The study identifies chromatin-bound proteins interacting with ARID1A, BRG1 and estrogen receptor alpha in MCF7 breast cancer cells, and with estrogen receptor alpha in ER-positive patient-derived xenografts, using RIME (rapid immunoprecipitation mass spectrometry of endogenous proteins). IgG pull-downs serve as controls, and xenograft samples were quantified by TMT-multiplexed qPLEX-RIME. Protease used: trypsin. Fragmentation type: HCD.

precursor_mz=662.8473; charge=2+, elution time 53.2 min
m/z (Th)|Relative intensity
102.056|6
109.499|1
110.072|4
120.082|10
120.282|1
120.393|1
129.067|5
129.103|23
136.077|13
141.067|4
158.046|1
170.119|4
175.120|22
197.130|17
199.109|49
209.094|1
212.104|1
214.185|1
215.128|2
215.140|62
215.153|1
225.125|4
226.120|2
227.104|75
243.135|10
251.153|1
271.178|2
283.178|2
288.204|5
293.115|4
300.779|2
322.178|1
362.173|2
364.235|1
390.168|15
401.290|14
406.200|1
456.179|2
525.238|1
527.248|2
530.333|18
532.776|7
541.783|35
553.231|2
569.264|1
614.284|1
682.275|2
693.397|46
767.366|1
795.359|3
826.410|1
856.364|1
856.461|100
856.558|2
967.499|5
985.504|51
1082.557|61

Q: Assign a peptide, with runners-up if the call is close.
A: ELPEYYELIR
Reliability: 99%
Alternatives: none found

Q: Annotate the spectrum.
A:
102.056 → a1+
136.077 → immonium Y
175.120 → y1+
199.109 → internal PE-CO
209.094 → internal PE-H2O
215.140 → a2+
225.125 → b2-H2O+
227.104 → internal PE
243.135 → b2+
271.178 → y2-NH3+
288.204 → y2+
293.115 → internal EY
322.178 → b3-H2O+
390.168 → internal PEY
401.290 → y3+
406.200 → internal YEL
456.179 → internal EYY
530.333 → y4+
532.776 → y8-H2O++
541.783 → y8++
553.231 → internal PEYY
569.264 → internal YYEL
614.284 → b5-H2O+
682.275 → internal PEYYE
693.397 → y5+
767.366 → a6+
795.359 → b6+
856.461 → y6+
967.499 → y7-H2O+
985.504 → y7+
1082.557 → y8+